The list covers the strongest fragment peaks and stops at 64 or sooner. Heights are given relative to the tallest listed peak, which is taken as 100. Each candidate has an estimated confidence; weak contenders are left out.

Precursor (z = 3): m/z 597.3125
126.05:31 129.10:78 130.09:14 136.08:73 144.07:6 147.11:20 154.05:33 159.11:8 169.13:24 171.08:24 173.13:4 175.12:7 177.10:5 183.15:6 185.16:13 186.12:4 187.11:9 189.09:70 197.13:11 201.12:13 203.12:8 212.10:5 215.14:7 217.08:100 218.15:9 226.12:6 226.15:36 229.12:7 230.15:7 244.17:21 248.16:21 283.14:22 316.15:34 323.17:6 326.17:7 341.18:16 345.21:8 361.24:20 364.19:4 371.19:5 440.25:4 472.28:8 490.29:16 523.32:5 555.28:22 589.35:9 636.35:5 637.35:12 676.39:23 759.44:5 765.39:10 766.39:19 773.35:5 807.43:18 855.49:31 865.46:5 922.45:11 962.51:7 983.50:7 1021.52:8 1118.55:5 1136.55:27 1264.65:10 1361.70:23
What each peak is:
147.11  y1
248.16  y2
361.24  y3
490.29  y4
589.35  y5
676.39  y6
807.43  y7
922.45  y8
1021.52  y9
1136.55  y10
1264.65  y11
1361.70  y12
217.08  b2
316.15  b3
983.50  b9
129.10  y1-18
130.09  y1-17
230.15  y2-18
472.28  y4-18
1118.55  y10-18
637.35  b6-17
189.09  a2
159.11  int SV-28
187.11  int SV
197.13  int LT-18
201.12  int EV-28
215.14  int LT
226.15  int PK
229.12  int EV
341.18  int PKD
440.25  int PKDV
555.28  int PKDVD
Sequence: SEVLPKDVDMSVELTK
Chance of being right: 0.99
Mods: none | Elemental formula: C77H132N18O28S | Calculated mass: 1788.9179 Da | Share of listed intensity explained: 61% | Backbone bonds with an ion: 14 of 15 | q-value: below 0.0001 | Protein match: Inosine-5'-monophosphate dehydrogenase (guaB, A0A0B6AHX8) | Residues: 23-38 | Organism: Priestia megaterium | Order taken from the database: S1-E2

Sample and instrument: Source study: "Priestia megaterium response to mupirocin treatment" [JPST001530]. The sample was obtained from Priestia megaterium NBRC 15308 = ATCC 14581. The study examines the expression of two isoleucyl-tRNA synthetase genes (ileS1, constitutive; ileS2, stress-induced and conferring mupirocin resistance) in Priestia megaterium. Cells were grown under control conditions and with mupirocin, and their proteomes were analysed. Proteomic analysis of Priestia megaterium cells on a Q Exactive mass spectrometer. Sample details: strain: NBRC 15308 (ATCC 14581). Enzyme: trypsin. Instrument of acquisition: Q Exactive.